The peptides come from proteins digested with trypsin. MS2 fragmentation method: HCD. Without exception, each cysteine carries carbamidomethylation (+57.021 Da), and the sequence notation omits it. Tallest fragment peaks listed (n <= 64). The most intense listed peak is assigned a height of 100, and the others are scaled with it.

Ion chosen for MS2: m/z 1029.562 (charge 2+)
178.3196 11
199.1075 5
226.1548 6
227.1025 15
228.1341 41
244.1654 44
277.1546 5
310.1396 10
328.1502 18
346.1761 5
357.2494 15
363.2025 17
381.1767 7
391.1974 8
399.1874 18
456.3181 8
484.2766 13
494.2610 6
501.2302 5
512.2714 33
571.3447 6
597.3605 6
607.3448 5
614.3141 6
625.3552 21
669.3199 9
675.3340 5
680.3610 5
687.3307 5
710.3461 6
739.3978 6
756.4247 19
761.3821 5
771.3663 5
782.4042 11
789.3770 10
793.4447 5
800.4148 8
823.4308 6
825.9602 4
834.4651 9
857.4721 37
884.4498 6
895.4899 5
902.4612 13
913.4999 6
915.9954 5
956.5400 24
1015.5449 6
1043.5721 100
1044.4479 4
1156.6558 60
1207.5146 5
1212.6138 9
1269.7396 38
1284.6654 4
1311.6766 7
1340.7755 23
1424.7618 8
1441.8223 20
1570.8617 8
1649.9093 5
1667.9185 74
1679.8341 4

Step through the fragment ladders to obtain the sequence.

At charge 2+, a precursor m/z of 1029.562 gives a neutral mass of 2057.109 Da.

y series, reading in from the C-terminus, initial value water plus a proton (19.018):
y2 244.1654: +225.1476 = a gap that fits K + P (order open)
y3 357.2494: +113.0840 = L/I
y4 456.3181: +99.0687 = V
y5 571.3447: +115.0266 = D
y7 756.4247: +185.0800 = a gap that fits A + N, or G + Q (order open)
y8 857.4721: +101.0474 = T
y9 956.5400: +99.0679 = V
y10 1043.5721: +87.0321 = S
y11 1156.6558: +113.0837 = L/I
y12 1269.7396: +113.0838 = L/I
y13 1340.7755: +71.0359 = A
y14 1441.8223: +101.0468 = T
y15 1570.8617: +129.0394 = E
y16 1667.9185: +97.0568 = P
The whole peptide (MH+) lies 390.20 above the last y ion, matching a stretch that the mass alone does not identify

Stepping through the b ions from the N-terminus, beginning from a proton (1.007):
b(n) 228.1341: +227.1268 = a gap that fits A + R, or L/I + N, or Q + V (order open)
b(n) 391.1974: +163.0633 = Y
b(n) 789.3770: +398.1796 = a stretch that the mass alone does not identify
b(n) 902.4612: +113.0842 = L/I
b(n) 1015.5449: +113.0837 = L/I

Partial sequence: (227.1268 Da)YPETALLSVT(185.0800 Da)DVL(225.1476 Da). Each L may be isoleucine.

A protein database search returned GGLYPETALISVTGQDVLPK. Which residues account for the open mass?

227.1268 Da is GGL, whose residues add up to 227.127.
185.0800 Da is GQ, whose residues add up to 185.080.
225.1476 Da is PK, whose residues add up to 225.148.
The peptide's calculated mass is 2057.104 Da.

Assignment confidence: firm, 99%
Ions assigned: internal-PE-CO = 199.1075; y(2)-H2O = 226.1548; internal-PE = 227.1025; b(3) = 228.1341; y(2) = 244.1654; internal-LY = 277.1546; internal-PET-H2O = 310.1396; internal-PET = 328.1502; y(3) = 357.2494; a(4) = 363.2025; b(4) = 391.1974; internal-PETA = 399.1874; y(4) = 456.3181; internal-PETAL = 512.2714; y(5) = 571.3447; internal-PETALI = 625.3552; y(7)-NH3 = 739.3978; y(7) = 756.4247; a(8) = 761.3821; b(8)-H2O = 771.3663; b(8) = 789.3770; y(16)++ = 834.4651; y(8) = 857.4721; b(9)-H2O = 884.4498; b(9) = 902.4612; y(17)++ = 915.9954; y(9) = 956.5400; b(10) = 1015.5449; y(10) = 1043.5721; y(11) = 1156.6558; y(12) = 1269.7396; y(13) = 1340.7755; y(14) = 1441.8223; y(15) = 1570.8617; y(16)-H2O = 1649.9093; y(16) = 1667.9185